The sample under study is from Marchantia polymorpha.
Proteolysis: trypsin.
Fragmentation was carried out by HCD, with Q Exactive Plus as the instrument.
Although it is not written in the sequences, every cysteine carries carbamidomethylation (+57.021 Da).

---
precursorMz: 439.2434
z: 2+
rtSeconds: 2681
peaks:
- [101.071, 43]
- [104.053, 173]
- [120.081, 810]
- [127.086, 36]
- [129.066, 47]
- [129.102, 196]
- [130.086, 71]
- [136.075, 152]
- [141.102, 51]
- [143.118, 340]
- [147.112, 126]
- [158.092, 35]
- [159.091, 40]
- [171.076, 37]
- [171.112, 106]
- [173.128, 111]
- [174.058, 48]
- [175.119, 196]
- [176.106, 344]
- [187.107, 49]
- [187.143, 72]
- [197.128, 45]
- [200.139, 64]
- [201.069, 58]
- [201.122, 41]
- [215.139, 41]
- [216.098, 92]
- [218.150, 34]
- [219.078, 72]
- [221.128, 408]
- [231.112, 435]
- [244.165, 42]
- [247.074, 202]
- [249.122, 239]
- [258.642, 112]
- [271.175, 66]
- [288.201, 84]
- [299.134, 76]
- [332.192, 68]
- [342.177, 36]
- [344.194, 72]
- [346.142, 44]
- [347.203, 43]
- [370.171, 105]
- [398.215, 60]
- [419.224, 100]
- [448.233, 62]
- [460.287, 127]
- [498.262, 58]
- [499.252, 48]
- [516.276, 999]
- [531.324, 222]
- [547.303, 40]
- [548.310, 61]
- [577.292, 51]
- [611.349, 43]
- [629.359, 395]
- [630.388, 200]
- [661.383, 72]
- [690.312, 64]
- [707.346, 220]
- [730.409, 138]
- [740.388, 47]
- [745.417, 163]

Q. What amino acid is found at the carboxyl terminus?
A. Lysine (K)

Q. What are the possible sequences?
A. FTLPSNAK
Match probability: 0.99

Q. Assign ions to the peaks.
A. 120.08: imm(F), 129.10: y1-H2O, 130.09: y1-NH3, 147.11: y1, 187.14: internal-TL-CO, 197.13: internal-TL-H2O, 200.14: y2-H2O, 201.12: y2-NH3, 215.14: internal-TL, 218.15: y2, 221.13: a2, 231.11: b2-H2O, 249.12: b2, 258.64: y5++, 299.13: internal-PSN, 332.19: y3, 344.19: b3-H2O, 370.17: internal-PSNA, 419.22: y4, 498.26: y5-H2O, 499.25: y5-NH3, 516.28: y5, 611.35: y6-H2O, 629.36: y6, 730.41: y7